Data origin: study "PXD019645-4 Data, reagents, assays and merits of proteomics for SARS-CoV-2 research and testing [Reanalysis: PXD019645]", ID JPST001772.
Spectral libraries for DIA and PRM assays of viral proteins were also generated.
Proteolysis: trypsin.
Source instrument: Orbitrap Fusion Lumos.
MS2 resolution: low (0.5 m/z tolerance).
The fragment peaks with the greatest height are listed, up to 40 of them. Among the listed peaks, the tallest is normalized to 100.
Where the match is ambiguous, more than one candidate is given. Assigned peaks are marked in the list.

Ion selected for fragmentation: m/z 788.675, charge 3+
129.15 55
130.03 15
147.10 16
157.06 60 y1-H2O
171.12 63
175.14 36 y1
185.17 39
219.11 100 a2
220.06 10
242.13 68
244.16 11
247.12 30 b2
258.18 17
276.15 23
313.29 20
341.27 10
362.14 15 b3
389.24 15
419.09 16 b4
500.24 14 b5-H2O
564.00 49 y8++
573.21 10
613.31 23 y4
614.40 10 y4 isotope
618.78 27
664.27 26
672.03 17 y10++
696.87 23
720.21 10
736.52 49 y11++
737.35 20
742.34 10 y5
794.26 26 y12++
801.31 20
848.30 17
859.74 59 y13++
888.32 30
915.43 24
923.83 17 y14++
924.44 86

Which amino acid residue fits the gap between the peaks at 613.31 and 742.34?
The two peaks differ by 129.03; this matches glutamate (E), residue mass 129.04.

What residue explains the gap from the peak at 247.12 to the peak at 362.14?
Gap 115.02: aspartate (D), residue mass 115.03.

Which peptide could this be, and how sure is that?
DMDGVEMDETDREVEYFKR
Estimated confidence: 0.99

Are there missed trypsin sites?
Cleavage did not occur after R12 and K18; the total is 2.

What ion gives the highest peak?
The m/z 219.11 peak is a2, meaning the first 2 residues (DM), charge 1+, minus CO.

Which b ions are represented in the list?
b2, b3 and b4.